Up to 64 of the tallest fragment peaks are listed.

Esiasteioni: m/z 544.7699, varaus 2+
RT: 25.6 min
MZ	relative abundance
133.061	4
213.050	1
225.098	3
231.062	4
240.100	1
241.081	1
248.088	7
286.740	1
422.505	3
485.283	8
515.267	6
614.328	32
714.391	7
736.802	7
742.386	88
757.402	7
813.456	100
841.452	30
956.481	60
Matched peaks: 133.06 [y1 +N], 248.09 [y2 +D], 485.28 [b4], 614.33 [b5 +E], 742.39 [b6 +Q], 841.45 [b7 +V], 956.48 [b8 +D], 231.06 [y2-NH3], 714.39 [a6], 813.46 [a7]
Peptide: RLSQEQVDN - 0.99
Share of listed intensity explained: 92%; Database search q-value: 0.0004; From protein: MICOS complex subunit MIC60 (IMMT, Q16891); Position in protein: 526-534; Organism: Homo sapiens; Neutral mass: 1087.525 Da; Peptide ends: one end was not made by the enzyme; Residues the ladder does not order: R1-Q4

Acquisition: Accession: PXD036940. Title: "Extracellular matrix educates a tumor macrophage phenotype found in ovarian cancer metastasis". Taxon: Homo sapiens. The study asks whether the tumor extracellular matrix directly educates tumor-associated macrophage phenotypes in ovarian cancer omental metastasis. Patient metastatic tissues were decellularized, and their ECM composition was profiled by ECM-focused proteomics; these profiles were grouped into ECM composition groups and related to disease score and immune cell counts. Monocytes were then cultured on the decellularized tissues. Conditions of this sample: clinical group: ovarian cancer metastasis; extract: ECM enrichment, urea solubilization, trypsin digest. Digestion was done with trypsin. Analysis was carried out on Q Exactive.